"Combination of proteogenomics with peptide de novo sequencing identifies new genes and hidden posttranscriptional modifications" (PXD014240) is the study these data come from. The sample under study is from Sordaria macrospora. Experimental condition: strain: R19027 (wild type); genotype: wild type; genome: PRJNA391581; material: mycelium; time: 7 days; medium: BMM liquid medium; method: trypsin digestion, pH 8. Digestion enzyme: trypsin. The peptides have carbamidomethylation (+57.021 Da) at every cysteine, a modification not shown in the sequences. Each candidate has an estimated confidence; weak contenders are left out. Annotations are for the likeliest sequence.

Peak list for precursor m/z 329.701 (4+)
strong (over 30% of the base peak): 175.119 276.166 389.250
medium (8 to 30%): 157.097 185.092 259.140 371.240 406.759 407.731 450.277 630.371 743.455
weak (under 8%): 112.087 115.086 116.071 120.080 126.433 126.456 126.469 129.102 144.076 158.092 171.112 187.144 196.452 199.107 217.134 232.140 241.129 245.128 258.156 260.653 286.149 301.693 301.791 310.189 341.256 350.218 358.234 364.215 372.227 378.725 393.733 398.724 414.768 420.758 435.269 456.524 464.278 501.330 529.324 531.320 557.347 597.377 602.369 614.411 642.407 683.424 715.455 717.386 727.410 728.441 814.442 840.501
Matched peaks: 112.087 [imm R-NH3] | 120.080 [imm F] | 157.097 [a(2)] | 158.092 [y(1)-NH3] | 175.119 [y(1)] | 185.092 [b(2)] | 199.107 [b(4)-NH3^2+] | 217.134 [int. PF-CO] | 245.128 [int. PF] | 258.156 [y(2)-H2O] | 259.140 [y(2)-NH3] | 276.166 [y(2)] | 371.240 [y(3)-H2O] | 372.227 [y(3)-NH3] | 389.250 [y(3)] | 398.724 [b(7)-H2O^2+] | 407.731 [b(7)^2+] | 529.324 [int. KRPF] | 557.347 [y(9)-H2O^2+] | 728.441 [y(6)-H2O]
Peptide candidates:
1. SPTKRPFLLTR [99%]
Elemental formula: C60H102N18O15 | Explained intensity: 60% | Cleavages seen: 5 of 10 | Protein match: alpha-glucosidase (SMACR_08660, A0A8S8ZKC9) | Observed mass: 1314.775 Da